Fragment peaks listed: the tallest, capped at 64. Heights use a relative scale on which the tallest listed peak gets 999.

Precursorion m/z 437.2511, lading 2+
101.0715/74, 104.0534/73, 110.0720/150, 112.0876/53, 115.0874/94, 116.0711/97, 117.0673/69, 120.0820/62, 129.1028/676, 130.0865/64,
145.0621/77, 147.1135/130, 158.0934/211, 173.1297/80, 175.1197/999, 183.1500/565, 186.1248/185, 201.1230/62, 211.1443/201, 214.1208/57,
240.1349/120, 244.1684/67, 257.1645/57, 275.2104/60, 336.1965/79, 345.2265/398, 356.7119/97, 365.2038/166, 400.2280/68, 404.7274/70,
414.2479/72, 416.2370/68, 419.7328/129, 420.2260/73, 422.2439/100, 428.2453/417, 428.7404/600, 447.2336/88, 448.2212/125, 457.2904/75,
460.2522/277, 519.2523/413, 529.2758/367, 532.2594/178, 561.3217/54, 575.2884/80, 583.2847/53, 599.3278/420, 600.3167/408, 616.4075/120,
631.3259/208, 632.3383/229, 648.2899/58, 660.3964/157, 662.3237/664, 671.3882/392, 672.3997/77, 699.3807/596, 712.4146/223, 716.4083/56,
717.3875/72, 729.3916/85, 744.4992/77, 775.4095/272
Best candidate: GSLRDAVR (probable, 95%)
Molecular formula: C35H64N14O12; Error: +5.5 ppm; Intensity explained: 49%; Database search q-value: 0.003
Assigned peaks: y1 (175.1197) | y3 (345.2265) | y4 (460.2522) | b2 (145.0621) | b4 (414.2479) | b5 (529.2758) | b6 (600.3167) | b7 (699.3807) | y1-17 (158.0934) | y2-17 (257.1645) | y5-17 (599.3278) | y6-17 (712.4146) | y6-17^2+ (356.7119) | y7-17^2+ (400.2280) | b3-18 (240.1349) | b6-17 (583.2847) | a2 (117.0673) | a7 (671.3882) | precursor-18^2+ (428.2453) | precursor-17^2+ (428.7404) | internal SL-28 (173.1297) | internal SL (201.1230) | imm R-17 (112.0876)

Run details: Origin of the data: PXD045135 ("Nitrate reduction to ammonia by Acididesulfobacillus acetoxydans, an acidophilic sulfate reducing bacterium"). Source species: Acididesulfobacillus acetoxydans. Sample conditions: strain: DSM 29876; material: cells; medium: anoxic basal medium with glycerol and yeast extract; time: mid-exponential phase; treatment: nitrate as electron acceptor (20 mM nitrate). The protease used was trypsin. Instrument: Orbitrap Exploris 480 (fragmentation by HCD).